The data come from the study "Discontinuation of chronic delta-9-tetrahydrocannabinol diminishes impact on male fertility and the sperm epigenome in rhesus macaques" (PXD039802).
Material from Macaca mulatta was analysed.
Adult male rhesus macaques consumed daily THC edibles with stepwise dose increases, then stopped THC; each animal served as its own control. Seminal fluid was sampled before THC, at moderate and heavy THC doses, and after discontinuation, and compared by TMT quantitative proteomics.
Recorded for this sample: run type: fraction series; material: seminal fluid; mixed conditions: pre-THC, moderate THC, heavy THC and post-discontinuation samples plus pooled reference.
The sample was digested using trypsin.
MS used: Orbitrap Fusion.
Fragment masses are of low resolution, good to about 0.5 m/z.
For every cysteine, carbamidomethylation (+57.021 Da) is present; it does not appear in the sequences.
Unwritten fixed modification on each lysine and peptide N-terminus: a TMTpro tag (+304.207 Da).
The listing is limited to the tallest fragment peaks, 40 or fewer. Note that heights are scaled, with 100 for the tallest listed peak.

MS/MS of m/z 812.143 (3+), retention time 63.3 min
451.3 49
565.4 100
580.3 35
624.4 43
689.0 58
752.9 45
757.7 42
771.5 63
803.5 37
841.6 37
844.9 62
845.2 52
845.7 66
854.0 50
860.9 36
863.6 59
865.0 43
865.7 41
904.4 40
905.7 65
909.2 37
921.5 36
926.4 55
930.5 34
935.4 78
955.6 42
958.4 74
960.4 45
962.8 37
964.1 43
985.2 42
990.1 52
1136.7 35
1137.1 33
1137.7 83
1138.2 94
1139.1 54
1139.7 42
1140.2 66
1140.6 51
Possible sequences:
#1 KIVLGQEQDSYGGK (0.99)
Mods: only the fixed ones
Formula: C90[13C]21H183N21[15N]6O32
Theoretical neutral mass: 2433.4049 Da
Matched intensity: 22%
Cleavages seen: 6 of 13
Taxon: Macaca mulatta
Assigned peaks:
- 451.3: y1+
- 565.4: y3+
- 689.0: b7++
- 752.9: b8++
- 854.0: b10++
- 930.5: y6+
- 935.4: b11++
- 964.1: b12++